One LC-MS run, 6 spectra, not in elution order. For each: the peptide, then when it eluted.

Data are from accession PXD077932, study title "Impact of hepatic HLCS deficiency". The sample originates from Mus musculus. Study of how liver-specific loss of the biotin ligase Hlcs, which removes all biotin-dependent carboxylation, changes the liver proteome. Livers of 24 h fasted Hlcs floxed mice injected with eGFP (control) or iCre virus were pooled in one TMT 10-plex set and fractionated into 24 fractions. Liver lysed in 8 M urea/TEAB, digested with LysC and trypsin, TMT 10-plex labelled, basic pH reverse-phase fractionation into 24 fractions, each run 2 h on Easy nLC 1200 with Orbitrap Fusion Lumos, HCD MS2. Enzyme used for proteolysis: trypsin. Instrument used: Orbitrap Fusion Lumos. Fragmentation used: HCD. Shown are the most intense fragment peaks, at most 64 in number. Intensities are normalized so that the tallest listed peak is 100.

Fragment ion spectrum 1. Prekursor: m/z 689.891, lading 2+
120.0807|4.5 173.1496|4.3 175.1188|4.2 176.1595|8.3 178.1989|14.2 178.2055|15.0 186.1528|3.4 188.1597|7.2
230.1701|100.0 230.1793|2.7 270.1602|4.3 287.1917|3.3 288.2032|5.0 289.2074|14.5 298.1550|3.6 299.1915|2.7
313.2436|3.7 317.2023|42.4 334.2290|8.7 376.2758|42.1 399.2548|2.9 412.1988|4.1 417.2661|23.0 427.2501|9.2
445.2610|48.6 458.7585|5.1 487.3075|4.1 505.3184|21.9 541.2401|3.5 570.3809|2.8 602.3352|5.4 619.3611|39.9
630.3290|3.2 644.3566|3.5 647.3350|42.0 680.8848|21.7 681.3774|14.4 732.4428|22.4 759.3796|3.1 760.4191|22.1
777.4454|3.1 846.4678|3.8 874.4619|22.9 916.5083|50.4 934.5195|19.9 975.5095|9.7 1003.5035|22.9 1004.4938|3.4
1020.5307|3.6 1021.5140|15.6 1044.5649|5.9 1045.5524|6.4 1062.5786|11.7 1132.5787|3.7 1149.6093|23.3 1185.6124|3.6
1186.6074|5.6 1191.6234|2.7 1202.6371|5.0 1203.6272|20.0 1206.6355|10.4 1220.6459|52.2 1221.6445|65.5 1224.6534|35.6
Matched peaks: y(1) +K[+229.1629] = 376.2758; y(2) +E = 505.3184; y(3) +N = 619.3611; y(4) +L = 732.4428; y(5) +W[+15.9949] = 934.5195; y(6) +Q = 1062.5786; b(1) +[+229.1629]-S = 317.2023; b(2) +Q = 445.2610; b(3) +W[+15.9949] = 647.3350; b(4) +L = 760.4191; b(5) +N = 874.4619; b(6) +E = 1003.5035; y(2)-H2O = 487.3075; y(3)-NH3 = 602.3352; y(5)-H2O = 916.5083; y(5)-H2O++ = 458.7585; y(6)-H2O = 1044.5649; y(6)-NH3 = 1045.5524; b(2)-H2O = 427.2501; a(1) = 289.2074; a(2) = 417.2661; a(5) = 846.4678; a(6) = 975.5095; precursor-H2O++ = 680.8848; precursor-NH3++ = 681.3774; intact tag = 230.1701
Plausible peptides:
  [+229.1629]-SQW[+15.9949]LNEK[+229.1629] - 0.90
Eluted at 43.7 min

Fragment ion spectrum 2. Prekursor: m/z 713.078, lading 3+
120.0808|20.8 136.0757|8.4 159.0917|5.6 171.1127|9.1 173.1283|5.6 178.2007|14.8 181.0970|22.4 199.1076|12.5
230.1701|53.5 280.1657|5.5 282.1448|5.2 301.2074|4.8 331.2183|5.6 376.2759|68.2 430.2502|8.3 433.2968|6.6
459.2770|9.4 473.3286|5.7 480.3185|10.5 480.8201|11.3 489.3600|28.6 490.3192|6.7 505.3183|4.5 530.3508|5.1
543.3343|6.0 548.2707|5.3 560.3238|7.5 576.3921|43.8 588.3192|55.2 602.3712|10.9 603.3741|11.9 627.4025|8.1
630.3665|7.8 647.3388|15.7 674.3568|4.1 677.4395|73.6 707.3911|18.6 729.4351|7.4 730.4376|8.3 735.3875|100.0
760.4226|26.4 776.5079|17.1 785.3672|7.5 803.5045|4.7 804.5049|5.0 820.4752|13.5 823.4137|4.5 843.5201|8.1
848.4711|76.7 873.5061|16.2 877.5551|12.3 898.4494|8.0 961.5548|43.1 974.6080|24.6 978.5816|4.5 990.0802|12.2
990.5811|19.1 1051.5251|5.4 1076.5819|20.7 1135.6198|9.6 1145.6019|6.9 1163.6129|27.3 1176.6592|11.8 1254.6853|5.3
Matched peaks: y(1) +K[+229.1629] = 376.2759; y(2) +I = 489.3600; y(3) +S = 576.3921; y(4) +T = 677.4395; y(5) +V = 776.5079; y(6) +T = 877.5551; y(7) +P = 974.6080; y(9) +N[+0.9840]S = 1176.6592; b(1) +[+229.1629]-T = 331.2183; b(2) +Q = 459.2770; b(3) +E = 588.3192; b(4) +F = 735.3875; b(5) +I = 848.4711; b(6) +L = 961.5548; b(7) +N[+0.9840] = 1076.5819; b(8) +S = 1163.6129; b(8)-H2O = 1145.6019; a(3) = 560.3238; a(4) = 707.3911; a(5) = 820.4752; a(8) = 1135.6198; int PT-CO = 171.1127; int PT-H2O = 181.0970; int PT = 199.1076; immonium F = 120.0808; intact tag = 230.1701
Plausible peptides:
  [+229.1629]-TQEFILN[+0.9840]SPTVTSIK[+229.1629] - 0.99
Eluted at 62.9 min

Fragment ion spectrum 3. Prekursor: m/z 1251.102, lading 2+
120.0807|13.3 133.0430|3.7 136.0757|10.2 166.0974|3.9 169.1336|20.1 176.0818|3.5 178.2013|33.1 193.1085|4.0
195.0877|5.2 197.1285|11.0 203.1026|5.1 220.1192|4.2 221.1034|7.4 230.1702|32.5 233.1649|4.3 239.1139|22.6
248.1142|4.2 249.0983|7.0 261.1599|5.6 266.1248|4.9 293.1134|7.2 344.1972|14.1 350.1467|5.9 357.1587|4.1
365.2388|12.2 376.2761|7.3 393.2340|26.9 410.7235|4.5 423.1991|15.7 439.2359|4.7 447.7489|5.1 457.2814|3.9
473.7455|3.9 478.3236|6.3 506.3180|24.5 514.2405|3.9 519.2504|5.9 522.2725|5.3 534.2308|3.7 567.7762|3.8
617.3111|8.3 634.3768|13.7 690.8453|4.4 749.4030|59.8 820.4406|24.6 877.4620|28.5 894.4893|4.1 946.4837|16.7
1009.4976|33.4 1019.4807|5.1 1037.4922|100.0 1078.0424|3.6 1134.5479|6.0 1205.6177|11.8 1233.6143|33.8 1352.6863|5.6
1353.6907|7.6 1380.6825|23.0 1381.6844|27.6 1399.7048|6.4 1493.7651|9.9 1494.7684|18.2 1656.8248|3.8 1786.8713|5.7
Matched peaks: y(2) +PS = 203.1026; b(1) +[+229.1629]-Y = 393.2340; b(2) +L = 506.3180; b(3) +Q = 634.3768; b(4) +D = 749.4030; b(5) +A = 820.4406; b(6) +G = 877.4620; b(7) +C[+57.0215] = 1037.4922; b(8) +P = 1134.5479; b(9) +V = 1233.6143; b(10) +F = 1380.6825; b(11) +L = 1493.7651; b(12) +Y = 1656.8248; y(4)-H2O = 423.1991; b(7)-H2O = 1019.4807; a(1) = 365.2388; a(2) = 478.3236; a(7) = 1009.4976; a(9) = 1205.6177; a(10) = 1352.6863; int PV-CO = 169.1336; int PV = 197.1285; int HT-H2O = 221.1034; int FL-CO = 233.1649; int HT = 239.1139; int FL = 261.1599; int QH = 266.1248; int YE = 293.1134; int PVF = 344.1972; int C[+57.0215]PV = 357.1587; int PVFL = 457.2814; int FQHT = 514.2405; immonium F = 120.0807; immonium C(cam) = 133.0430; immonium Y = 136.0757; intact tag = 230.1702; a(10) iso1 = 1353.6907; b(10) iso1 = 1381.6844
Plausible peptides:
  [+229.1629]-YLQDAGC[+57.0215]PVFLYEFQHTPS - 0.99
Eluted at 70.7 min

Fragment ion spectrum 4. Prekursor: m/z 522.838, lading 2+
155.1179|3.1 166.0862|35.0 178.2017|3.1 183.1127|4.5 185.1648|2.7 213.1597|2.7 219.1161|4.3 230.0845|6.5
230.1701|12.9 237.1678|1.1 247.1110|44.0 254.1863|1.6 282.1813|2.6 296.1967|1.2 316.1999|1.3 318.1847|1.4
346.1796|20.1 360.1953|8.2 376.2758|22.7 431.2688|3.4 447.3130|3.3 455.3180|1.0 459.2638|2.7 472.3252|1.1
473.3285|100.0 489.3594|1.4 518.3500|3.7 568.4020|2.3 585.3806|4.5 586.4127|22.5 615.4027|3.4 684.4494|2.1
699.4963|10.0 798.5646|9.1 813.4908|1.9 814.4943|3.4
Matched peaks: y(1) +K[+229.1629] = 376.2758; y(2) +P = 473.3285; y(3) +L = 586.4127; y(4) +I = 699.4963; y(5) +V = 798.5646; b(2) +VM[+15.9949] = 247.1110; b(3) +V = 346.1796; b(4) +I = 459.2638; y(2)-H2O = 455.3180; y(3)-H2O = 568.4020; b(2)-CH4SO = 183.1127; b(3)-CH4SO = 282.1813; a(2) = 219.1161; a(3) = 318.1847; a(4) = 431.2688; int VI-CO = 185.1648; int VI = 213.1597; int M[+15.9949]VI = 360.1953; intact tag = 230.1701
Plausible peptides:
  VM[+15.9949]VILPK[+229.1629] - 0.99
Eluted at 47.3 min

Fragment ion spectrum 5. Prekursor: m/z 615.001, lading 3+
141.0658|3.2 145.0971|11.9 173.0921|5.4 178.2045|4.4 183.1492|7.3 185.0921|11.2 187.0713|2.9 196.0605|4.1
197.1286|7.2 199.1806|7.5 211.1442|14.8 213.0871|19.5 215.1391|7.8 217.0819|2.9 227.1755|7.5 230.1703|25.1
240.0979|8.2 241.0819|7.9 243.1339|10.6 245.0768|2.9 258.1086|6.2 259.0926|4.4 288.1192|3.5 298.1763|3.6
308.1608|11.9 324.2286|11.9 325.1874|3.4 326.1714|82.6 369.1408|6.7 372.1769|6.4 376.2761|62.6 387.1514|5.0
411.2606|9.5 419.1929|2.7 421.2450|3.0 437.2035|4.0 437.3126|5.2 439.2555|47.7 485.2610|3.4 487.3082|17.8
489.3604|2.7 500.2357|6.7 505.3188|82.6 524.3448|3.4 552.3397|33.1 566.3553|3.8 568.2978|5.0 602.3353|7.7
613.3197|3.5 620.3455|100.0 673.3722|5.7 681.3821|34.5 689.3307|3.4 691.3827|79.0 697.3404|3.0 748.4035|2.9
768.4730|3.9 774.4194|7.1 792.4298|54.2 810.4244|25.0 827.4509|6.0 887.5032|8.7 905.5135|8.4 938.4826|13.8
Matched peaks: y(1) +K[+229.1629] = 376.2761; y(2) +E = 505.3188; y(3) +D = 620.3455; y(4) +A = 691.3827; y(5) +T = 792.4298; y(6) +L = 905.5135; b(2) +DP = 213.0871; b(3) +L = 326.1714; b(4) +I = 439.2555; b(5) +L = 552.3397; b(6) +E = 681.3821; b(7) +E = 810.4244; b(8) +Q = 938.4826; y(2)-H2O = 487.3082; y(3)-H2O = 602.3353; y(4)-H2O = 673.3722; y(5)-H2O = 774.4194; y(6)-H2O = 887.5032; b(3)-H2O = 308.1608; b(4)-H2O = 421.2450; a(2) = 185.0921; a(3) = 298.1763; a(4) = 411.2606; a(5) = 524.3448; int TA-CO = 145.0971; int TA = 173.0921; int PL-CO = 183.1492; int AD = 187.0713; int LT-H2O = 197.1286; int LI-CO = 199.1806; int PL = 211.1442; int LT = 215.1391; int DE-CO = 217.0819; int LI = 227.1755; int EQ-H2O = 240.0979; int EE-H2O = 241.0819; int LE = 243.1339; int DE = 245.0768; int EQ = 258.1086; int EE = 259.0926; int TAD = 288.1192; int PLI = 324.2286; int EEQ-H2O = 369.1408; int LEE = 372.1769; int EEQ = 387.1514; int PLIL = 437.3126; int ILEE = 485.2610; int LEEQ = 500.2357; int PLILE = 566.3553; intact tag = 230.1703
Plausible peptides:
  DPLILEEQLTADEK[+229.1629] - 0.99
Eluted at 64.1 min

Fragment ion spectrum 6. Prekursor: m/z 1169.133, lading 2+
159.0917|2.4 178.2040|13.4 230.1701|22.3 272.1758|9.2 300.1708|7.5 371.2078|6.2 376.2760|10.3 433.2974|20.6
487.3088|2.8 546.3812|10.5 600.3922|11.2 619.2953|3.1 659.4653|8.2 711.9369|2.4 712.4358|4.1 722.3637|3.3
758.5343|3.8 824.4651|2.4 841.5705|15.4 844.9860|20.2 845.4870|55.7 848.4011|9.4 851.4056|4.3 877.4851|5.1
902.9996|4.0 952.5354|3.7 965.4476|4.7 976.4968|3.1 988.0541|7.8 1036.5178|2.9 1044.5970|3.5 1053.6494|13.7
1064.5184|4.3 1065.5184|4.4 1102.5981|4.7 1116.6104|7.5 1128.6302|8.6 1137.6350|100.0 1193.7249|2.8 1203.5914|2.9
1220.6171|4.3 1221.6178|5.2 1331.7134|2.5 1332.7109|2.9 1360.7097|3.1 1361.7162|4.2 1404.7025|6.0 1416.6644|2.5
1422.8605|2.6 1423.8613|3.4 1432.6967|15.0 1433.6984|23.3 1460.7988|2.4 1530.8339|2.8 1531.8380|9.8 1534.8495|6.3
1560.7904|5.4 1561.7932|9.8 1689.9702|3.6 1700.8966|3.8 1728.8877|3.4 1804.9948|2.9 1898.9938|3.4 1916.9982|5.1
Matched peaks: y(1) +K[+229.1629] = 376.2760; y(2) +G = 433.2974; y(3) +L = 546.3812; y(4) +L = 659.4653; y(5) +V = 758.5343; b(2) +WL = 300.1708; b(3) +A = 371.2078; b(6) +VDH = 722.3637; b(7) +E = 851.4056; b(8) +N = 965.4476; b(9) +V = 1064.5184; b(10) +R = 1220.6171; b(12) +PD = 1432.6967; y(6)-CH4SO = 841.5705; y(8)-CH4SO = 1053.6494; y(11)-CH4SO = 1422.8605; b(10)-NH3 = 1203.5914; a(2) = 272.1758; a(9) = 1036.5178; a(12) = 1404.7025; immonium W = 159.0917; intact tag = 230.1701; b(9) iso1 = 1065.5184; b(10) iso1 = 1221.6178; y(11)-CH4SO iso1 = 1423.8613; b(12) iso1 = 1433.6984
Plausible peptides:
  WLAVDHENVRPDM[+15.9949]VLLGK[+229.1629] - 0.99
Eluted at 58.7 min